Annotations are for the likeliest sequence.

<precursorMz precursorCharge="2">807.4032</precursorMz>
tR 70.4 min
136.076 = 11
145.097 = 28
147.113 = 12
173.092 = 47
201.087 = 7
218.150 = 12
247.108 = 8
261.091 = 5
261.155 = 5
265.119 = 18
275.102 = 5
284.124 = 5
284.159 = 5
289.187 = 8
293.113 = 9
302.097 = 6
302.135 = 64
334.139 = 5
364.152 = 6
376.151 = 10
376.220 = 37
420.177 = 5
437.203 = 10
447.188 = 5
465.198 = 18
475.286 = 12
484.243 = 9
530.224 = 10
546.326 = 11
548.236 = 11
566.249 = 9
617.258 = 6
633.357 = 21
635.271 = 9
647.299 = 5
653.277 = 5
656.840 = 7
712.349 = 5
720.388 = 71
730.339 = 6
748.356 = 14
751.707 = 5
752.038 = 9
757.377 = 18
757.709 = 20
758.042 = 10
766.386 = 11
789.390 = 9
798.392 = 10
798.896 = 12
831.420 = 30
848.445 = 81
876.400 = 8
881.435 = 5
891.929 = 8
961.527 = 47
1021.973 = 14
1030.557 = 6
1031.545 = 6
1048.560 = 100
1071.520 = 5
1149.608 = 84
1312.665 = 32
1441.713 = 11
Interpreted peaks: 147.11 is y1 +K | 218.15 is y2 +A | 289.19 is y3 +A | 376.22 is y4 +S | 475.29 is y5 +V | 546.33 is y6 +A | 633.36 is y7 +S | 720.39 is y8 +S | 848.45 is y9 +Q | 961.53 is y10 +L | 1048.56 is y11 +S | 1149.61 is y12 +T | 1312.67 is y13 +Y | 656.84 is y13 2+ | 1441.71 is y14 +E | 173.09 is b2 +TA | 302.14 is b3 +E | 465.20 is b4 +Y | 566.25 is b5 +T | 653.28 is b6 +S | 831.42 is y9-NH3 | 1030.56 is y11-H2O | 1031.55 is y11-NH3 | 712.35 is y14-H2O 2+ | 284.12 is b3-H2O | 447.19 is b4-H2O | 548.24 is b5-H2O | 635.27 is b6-H2O | 748.36 is b7-H2O | 876.40 is b8-H2O | 145.10 is a2 | 437.20 is a4 | 798.39 is p-H2O 2+ | 798.90 is p-NH3 2+ | 201.09 is int. AE | 247.11 is int. YT-H2O | 265.12 is int. YT | 275.10 is int. EY-H2O | 293.11 is int. EY | 364.15 is int. AEY | 136.08 is imm Y
Shortlist: {"TAEYTSLQSSAVSAAK": "very strong, 99%"}
Modifications: none
Chemical formula: C68H112N18O27
Backbone bonds with an ion: 14 of 15
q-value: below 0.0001
Organism: Enterocloster citroniae
Stretches of unproven order: T1-A2

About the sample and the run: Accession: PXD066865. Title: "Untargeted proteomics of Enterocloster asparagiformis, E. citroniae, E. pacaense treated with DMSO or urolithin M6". Experimental condition: material: cell lysate; treatment: vehicle (DMSO); time: 4 h. Proteolysis was carried out with trypsin. Spectra from Orbitrap Fusion.